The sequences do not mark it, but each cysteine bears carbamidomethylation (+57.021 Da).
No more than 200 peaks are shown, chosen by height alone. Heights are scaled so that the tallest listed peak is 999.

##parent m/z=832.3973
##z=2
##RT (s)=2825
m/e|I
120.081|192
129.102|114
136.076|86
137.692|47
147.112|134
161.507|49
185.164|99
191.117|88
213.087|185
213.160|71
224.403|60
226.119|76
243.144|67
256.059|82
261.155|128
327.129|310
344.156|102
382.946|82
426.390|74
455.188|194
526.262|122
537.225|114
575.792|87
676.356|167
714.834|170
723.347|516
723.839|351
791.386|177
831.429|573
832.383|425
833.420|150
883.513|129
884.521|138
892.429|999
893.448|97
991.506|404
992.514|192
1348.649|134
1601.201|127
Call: FAPDNQVTDSSQLNK (99%)
PTMs: none; Formula: C70H110N20O27; Intensity explained: 57%; Backbone bonds with an ion: 8 of 14; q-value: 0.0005; Species: Saccharomyces cerevisiae; Measured neutral mass: 1662.780 Da; Residues whose order the peaks leave open: F1-A2, D4-Q6, S10-L13
Marked peaks: imm(F) 120.08 | y1-H2O 129.10 | y1 147.11 | a2 191.12 | PD internal 213.09 | y2-H2O 243.14 | y2 261.16 | PDN internal 327.13 | PDNQ internal 455.19 | y6 676.36 | y13-NH3++ 714.83 | y13++ 723.35 | y7 791.39 | y8 892.43 | y9 991.51 | y9 13C 992.51 | y12 1348.65

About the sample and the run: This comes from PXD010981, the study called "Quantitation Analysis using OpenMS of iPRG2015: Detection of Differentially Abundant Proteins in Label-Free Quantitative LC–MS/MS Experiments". This sample is of Saccharomyces cerevisiae origin. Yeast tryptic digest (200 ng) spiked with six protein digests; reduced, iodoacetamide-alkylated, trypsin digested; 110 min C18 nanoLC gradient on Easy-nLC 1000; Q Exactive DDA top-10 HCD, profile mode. Sample details: strain: S288c (ATCC 204508); material: tryptic digest of whole cells with spiked-in protein digests; spike-in mixture: sample 1. Digestion of the proteins employed trypsin. Run on Q Exactive, fragmented with HCD.